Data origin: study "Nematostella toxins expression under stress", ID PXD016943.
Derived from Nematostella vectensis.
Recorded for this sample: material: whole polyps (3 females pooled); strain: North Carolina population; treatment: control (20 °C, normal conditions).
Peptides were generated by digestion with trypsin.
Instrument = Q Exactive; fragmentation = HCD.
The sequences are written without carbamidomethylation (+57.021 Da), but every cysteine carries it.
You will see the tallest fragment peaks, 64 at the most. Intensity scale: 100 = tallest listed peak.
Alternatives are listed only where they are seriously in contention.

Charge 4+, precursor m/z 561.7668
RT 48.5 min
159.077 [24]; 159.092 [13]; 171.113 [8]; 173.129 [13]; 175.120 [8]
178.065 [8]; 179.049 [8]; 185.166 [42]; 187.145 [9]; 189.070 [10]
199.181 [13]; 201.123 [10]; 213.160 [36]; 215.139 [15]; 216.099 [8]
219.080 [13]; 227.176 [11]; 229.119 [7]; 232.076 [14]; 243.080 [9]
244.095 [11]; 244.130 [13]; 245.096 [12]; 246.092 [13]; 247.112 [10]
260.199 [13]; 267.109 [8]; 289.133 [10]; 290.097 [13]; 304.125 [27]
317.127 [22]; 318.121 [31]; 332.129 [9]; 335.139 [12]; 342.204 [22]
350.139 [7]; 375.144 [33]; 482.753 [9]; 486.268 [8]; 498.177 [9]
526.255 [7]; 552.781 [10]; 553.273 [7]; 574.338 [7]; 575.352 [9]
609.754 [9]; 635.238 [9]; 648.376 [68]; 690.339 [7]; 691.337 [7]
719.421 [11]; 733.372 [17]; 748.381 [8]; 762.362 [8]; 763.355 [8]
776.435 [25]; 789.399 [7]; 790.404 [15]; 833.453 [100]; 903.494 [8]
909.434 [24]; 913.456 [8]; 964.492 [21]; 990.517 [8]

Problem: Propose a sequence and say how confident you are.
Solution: HECAHNPTGVDLSHDQWIK
Confidence in the match: high, 99%

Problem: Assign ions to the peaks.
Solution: {"b_6(2+)": 375.144, "b_5(2+)": 318.121, "y_2": 260.199, "Imm-W": 159.092, "b_5": 635.238, "b_4": 498.177, "b_11(2+)": 609.754, "y_13(2+)": 748.381, "b_2": 267.109, "y_7": 913.456, "y_12-NH3(2+)": 691.337, "y_4": 574.338}

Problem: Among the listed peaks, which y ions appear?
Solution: y2, y4, y7 and y13.